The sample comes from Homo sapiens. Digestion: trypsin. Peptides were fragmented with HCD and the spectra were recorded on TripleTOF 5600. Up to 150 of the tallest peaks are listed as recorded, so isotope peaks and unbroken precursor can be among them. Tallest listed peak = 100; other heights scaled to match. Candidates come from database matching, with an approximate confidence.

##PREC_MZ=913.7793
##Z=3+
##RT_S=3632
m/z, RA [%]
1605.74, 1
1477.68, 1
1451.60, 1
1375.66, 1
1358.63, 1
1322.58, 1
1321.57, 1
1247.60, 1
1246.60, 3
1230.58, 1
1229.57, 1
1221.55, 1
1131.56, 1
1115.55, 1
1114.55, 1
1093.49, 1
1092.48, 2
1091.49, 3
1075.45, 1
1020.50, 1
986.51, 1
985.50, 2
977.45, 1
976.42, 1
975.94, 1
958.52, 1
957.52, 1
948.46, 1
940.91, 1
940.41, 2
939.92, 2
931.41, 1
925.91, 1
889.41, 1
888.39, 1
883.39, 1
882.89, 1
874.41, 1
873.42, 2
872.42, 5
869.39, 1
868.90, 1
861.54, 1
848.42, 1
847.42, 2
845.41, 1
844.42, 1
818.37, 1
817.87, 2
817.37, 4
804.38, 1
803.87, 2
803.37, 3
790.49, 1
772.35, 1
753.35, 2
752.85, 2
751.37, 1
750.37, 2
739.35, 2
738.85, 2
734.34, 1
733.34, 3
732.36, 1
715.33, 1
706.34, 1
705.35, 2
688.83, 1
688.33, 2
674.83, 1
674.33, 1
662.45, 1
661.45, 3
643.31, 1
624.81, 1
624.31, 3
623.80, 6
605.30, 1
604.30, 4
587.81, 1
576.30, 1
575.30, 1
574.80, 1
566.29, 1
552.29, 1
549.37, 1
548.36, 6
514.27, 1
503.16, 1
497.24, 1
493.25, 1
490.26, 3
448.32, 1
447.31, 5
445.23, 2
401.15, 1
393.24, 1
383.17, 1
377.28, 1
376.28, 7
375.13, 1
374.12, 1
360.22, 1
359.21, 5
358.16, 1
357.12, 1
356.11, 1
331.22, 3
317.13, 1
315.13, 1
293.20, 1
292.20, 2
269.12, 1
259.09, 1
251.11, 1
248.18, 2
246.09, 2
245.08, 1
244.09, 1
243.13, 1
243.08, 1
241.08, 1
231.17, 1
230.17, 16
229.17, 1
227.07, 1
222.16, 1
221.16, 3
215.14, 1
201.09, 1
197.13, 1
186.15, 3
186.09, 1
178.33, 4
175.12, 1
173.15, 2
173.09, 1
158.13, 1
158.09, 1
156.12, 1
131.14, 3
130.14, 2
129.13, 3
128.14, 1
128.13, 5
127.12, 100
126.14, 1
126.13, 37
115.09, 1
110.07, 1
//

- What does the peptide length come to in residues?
  The peptide is 19 residues long.

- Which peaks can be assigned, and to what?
  376.28: y_1
447.31: y_2
548.36: y_3
661.45: y_4
790.49: y_5
861.54: y_6
359.21: b_1
490.26: b_2
604.30: b_3
733.34: b_4
445.23: b_5++
566.29: b_7++
1246.60: b_8
623.80: b_8++
688.33: b_9++
752.85: b_10++
817.37: b_11++
882.89: b_12++
939.92: b_13++
674.33: y_10-NH3++
715.33: b_4-H2O
872.42: b_5-NH3
985.50: b_6-NH3
493.25: b_6-NH3++
1114.55: b_7-NH3
1229.57: b_8-NH3
1358.63: b_9-NH3
931.41: b_13-NH3++
331.22: a_1
576.30: a_3
705.35: a_4
158.09: internal NA-CO
173.09: internal TA
186.09: internal NA
197.13: internal LT-H2O
201.09: internal AE
215.14: internal LT
227.07: internal ED-H2O
241.08: internal EE-H2O
243.13: internal LE
244.09: internal NE
245.08: internal ED
246.09: internal MN
259.09: internal EE
315.13: internal NAE
317.13: internal MNA
356.11: internal EDE-H2O
357.12: internal MNE-H2O
358.16: internal LED
374.12: internal EDE
375.13: internal MNE
503.16: internal EDEE
230.17: cleaved tag
126.13: reporter ion
127.12: reporter ion
128.13: reporter ion
128.14: reporter ion
129.13: reporter ion
130.14: reporter ion
131.14: reporter ion
231.17: cleaved tag M+1
360.22: b_1 M+1
377.28: y_1 M+1
448.32: y_2 M+1
549.37: y_3 M+1
624.31: b_8++ M+1
624.81: b_8++ M+2
662.45: y_4 M+1
674.83: y_10-NH3++ M+1
688.83: b_9++ M+1
753.35: b_10++ M+1
817.87: b_11++ M+1
818.37: b_11++ M+2
873.42: b_5-NH3 M+1
874.41: b_5-NH3 M+2
883.39: b_12++ M+1
940.41: b_13++ M+1
940.91: b_13++ M+2
986.51: b_6-NH3 M+1
1115.55: b_7-NH3 M+1
1230.58: b_8-NH3 M+1

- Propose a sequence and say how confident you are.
  - [+229.1629]-EMNERLEDEEEMNAELTAK[+229.1629]	high

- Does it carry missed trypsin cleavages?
  The missed-cleavage count is 1, with no cut after R5.

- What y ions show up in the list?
  y1, y2, y3, y4, y5 and y6.

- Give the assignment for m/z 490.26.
  The ion b_2 accounts for m/z 490.26: the first 2 residues (EM), charge 1+.